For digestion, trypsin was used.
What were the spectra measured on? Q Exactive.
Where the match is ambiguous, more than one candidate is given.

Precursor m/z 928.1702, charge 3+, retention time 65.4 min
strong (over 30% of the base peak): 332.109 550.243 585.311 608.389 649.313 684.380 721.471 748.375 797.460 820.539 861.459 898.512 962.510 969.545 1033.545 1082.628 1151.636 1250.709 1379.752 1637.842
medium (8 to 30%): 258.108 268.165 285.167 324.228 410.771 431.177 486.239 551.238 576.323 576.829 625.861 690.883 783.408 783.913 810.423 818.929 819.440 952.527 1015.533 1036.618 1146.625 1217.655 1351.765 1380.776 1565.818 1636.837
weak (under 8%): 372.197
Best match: AGRPLLIVSEDVEGEALATLVVNNM[+15.9949]R
Assignment confidence: 99%
Other candidates: nothing close
Mods: oxidation on M25
Molecular formula: C119H204N34O40S
Mass error: +6.9 ppm
Share of listed intensity explained: 91%
Bond coverage: 16 of 25
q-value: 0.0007
Measured neutral mass: 2781.489 Da
Ions assigned:
mz,ion
258.108,int. GEA
285.167,b3
324.228,int. PLL
332.109,int. SED
372.197,y3-CH4SO
410.771,b8^2
431.177,int. VSED
486.239,y4-CH4SO
550.243,y4
576.323,b11^2
585.311,y5-CH4SO
608.389,b6
625.861,b12^2
649.313,y5
684.380,y6-CH4SO
721.471,b7
748.375,y6
783.408,b15^2
783.913,b15^2+i
797.460,y7-CH4SO
810.423,b16-NH3^2
818.929,b16^2
820.539,b8
861.459,y7
898.512,y8-CH4SO
962.510,y8
969.545,y9-CH4SO
1015.533,y9-H2O
1033.545,y9
1036.618,b10
1082.628,y10-CH4SO
1146.625,y10
1151.636,b11
1217.655,y11
1250.709,b12
1351.765,a13
1379.752,b13
1565.818,b15
1636.837,b16